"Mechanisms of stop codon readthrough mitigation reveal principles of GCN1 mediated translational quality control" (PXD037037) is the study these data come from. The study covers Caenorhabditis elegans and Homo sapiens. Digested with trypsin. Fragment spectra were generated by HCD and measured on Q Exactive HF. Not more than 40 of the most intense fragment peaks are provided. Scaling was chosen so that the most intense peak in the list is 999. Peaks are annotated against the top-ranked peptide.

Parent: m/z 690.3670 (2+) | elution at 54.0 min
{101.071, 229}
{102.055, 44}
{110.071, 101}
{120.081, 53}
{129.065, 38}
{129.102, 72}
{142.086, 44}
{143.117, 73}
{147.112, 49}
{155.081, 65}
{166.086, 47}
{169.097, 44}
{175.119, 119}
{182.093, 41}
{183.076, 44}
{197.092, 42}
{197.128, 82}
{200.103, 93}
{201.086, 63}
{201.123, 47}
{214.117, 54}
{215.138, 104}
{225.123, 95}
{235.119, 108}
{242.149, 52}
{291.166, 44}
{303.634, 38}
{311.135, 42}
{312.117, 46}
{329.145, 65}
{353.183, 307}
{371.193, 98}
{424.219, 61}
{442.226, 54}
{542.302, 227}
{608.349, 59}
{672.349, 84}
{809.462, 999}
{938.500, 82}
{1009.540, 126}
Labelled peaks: 175.119 [y(1) +R], 542.302 [y(6)], 809.462 [y(9) +PGL], 938.500 [y(10) +E], 1009.540 [y(11) +A], 371.193 [b(3) +ELQ], 442.226 [b(4) +A], 225.123 [b(2)-18], 353.183 [b(3)-18], 424.219 [b(4)-18], 102.055 [a(1)], 215.138 [a(2)], 129.065 [int. GA], 155.081 [int. PG], 183.076 [int. AE-18], 200.103 [int. QA], 201.086 [int. AE], 214.117 [int. AAA], 242.149 [int. LQ], 311.135 [int. QAE-18], 329.145 [int. QAE], 101.071 [imm. Q]
Best hit: ELQAEPGLPGAAAR - good
Mods: none | Formula: C59H98N18O20 | Calculated monoisotopic mass: 1378.7205 Da | Precursor mass error: -0.7 ppm | Matched intensity: 74% | Backbone bonds with an ion: 5 of 13 | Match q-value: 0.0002 | Source protein: Kinesin-like protein KIF7 (KIF7, Q2M1P5) | Position in protein: 425-438 | Taxon: Homo sapiens | Precursor neutral mass: 1378.719 Da | Stretches of unproven order: E1-Q3, P6-L8, P9-A13